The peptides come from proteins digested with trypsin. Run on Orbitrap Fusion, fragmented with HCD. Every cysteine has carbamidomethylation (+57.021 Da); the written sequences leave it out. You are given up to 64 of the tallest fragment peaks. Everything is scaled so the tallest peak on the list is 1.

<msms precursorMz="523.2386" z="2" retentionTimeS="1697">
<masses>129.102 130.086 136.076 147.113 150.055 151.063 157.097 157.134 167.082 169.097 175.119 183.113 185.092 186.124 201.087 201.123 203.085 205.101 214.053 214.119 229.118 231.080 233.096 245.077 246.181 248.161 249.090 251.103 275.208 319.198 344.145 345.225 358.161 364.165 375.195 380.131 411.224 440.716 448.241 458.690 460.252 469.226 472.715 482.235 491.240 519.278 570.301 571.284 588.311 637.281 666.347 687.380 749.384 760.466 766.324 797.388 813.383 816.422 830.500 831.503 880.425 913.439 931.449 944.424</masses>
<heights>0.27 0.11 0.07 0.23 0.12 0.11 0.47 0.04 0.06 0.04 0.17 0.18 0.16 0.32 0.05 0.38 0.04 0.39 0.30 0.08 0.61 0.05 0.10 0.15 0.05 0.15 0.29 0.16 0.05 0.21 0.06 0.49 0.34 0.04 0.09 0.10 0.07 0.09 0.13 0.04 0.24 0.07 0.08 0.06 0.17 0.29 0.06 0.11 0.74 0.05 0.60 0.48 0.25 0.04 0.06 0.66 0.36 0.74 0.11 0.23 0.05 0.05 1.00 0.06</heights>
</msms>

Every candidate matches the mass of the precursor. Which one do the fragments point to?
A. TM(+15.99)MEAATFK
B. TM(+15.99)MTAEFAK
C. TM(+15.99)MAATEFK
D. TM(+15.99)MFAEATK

Choice D, TM(+15.99)MFAEATK. b and y ions that find a matching peak: 7 for A, 7 for B, 7 for C and 11 for D.

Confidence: highly likely, 90%
Other contenders: TMM(+15.99)FAEATK, less likely, 10%
Fragment matches, assuming the first:
147.113	y1+ +K
248.161	y2+ +T
319.198	y3+ +A
448.241	y4+ +E
519.278	y5+ +A
666.347	y6+ +F
797.388	y7+ +M
944.424	y8+ +M(+15.99)
472.715	y8++
249.090	b2+ +TM(+15.99)
380.131	b3+ +M
129.102	y1-H2O+
130.086	y1-NH3+
880.425	y8-CH4SO+
440.716	y8-CH4SO++
185.092	b2-CH4SO+
231.080	b2-H2O+
491.240	precursor-CH4SO++